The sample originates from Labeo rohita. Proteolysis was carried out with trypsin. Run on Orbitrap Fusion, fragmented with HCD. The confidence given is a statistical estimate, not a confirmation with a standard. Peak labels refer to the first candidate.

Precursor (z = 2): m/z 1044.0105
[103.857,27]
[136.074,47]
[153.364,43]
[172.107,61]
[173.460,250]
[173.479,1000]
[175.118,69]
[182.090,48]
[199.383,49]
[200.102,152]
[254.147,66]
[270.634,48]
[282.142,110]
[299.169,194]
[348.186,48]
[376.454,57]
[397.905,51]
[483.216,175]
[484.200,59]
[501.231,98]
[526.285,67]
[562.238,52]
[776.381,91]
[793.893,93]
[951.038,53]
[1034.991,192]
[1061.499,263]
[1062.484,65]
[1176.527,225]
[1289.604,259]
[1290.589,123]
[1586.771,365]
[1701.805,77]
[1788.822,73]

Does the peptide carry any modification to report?
No reportable modification.

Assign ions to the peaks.
m/z 175.12: y1 +R
m/z 562.24: y4 +EEE
m/z 776.38: y6 +LT
m/z 1061.50: y9 +GLD
m/z 1176.53: y10 +D
m/z 1289.60: y11 +L
m/z 1586.77: y14 +PSI
m/z 793.89: y14²⁺
m/z 1701.81: y15 +D
m/z 1788.82: y16 +S
m/z 200.10: b2 +QA
m/z 299.17: b3 +V
m/z 501.23: b5 +SD
m/z 182.09: b2-H2O
m/z 282.14: b3-NH3
m/z 483.22: b5-H2O
m/z 484.20: b5-NH3
m/z 172.11: a2
m/z 1034.99: precursor-H2O²⁺
m/z 526.29: internal PSILD

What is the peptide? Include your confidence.
QAVSDPSILDGLDLTEEER [99%]

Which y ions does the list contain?
y1, y4, y6, y9, y10, y11, y14, y15 and y16.

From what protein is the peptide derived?
Eukaryotic translation initiation factor 2 subunit 1 (ROHU_007404, A0A498MD61), residues 805 to 823 (not unique: other genes encoding it, 4).

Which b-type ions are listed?
b2, b3 and b5.